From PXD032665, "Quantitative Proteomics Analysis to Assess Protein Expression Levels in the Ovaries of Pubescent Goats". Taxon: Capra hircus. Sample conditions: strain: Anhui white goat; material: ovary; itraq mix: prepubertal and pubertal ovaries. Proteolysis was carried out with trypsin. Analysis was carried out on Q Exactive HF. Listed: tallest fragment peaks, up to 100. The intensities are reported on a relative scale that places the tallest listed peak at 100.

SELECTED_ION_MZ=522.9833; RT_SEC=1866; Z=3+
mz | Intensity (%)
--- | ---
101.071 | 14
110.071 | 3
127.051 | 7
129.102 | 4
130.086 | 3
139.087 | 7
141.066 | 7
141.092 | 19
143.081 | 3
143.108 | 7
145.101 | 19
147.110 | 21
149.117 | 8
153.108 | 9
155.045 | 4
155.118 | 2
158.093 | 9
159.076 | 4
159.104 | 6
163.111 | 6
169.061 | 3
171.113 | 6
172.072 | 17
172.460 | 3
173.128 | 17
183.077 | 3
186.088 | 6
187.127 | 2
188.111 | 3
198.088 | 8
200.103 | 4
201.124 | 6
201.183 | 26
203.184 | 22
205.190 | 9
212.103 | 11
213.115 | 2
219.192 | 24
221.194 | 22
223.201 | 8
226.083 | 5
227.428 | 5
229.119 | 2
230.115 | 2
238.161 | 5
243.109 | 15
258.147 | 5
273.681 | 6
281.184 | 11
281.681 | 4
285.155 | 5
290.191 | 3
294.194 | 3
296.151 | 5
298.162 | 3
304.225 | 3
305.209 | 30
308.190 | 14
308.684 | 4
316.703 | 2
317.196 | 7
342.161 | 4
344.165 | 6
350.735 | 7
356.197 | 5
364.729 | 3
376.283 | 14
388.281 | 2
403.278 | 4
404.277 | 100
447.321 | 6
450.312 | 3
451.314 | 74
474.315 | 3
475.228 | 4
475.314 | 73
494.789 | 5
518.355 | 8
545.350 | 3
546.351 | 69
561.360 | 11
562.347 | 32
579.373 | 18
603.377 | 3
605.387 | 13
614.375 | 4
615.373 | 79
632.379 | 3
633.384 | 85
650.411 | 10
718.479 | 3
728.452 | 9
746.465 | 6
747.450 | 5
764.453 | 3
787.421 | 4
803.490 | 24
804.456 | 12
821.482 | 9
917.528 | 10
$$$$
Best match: (itraq8)-VAASIGNAQK(itraq8)
How sure: 99%
Modifications: an iTRAQ 8-plex tag on the N-terminus and an iTRAQ 8-plex tag on K10
Chemical formula: C54[13C]14H119N19[15N]2O20
Monoisotopic mass: 1565.9351 Da
Matched intensity: 65%
Backbone bonds with an ion: 9 of 9
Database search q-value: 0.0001
Neutral mass: 1565.928 Da
Order taken from the database: none
Identified fragments: Imm-Q 101.071, int. AS-18 141.066, int. AA 143.081, int. AS 159.076, int. IG 171.113, int. GN 172.072, int. SI-28 173.128, int. AQ 200.103, int. SI 201.124, int. GNA 243.109, y2-17(2+) 281.681, int. IGN 285.155, y2(2+) 290.191, whole tag 305.209, y3-17(2+) 317.196, a1 376.283, b1 404.277, a2 447.321, y1 451.314, b2 475.314, a3 518.355, b3 546.351, y2-18 561.360, y2-17 562.347, y2 579.373, a4 605.387, b4-18 615.373, b4 633.384, y3 650.411, b5-18 728.452, b5 746.465, y4 764.453, b6 803.490, y5-17 804.456, y5 821.482, b7 917.528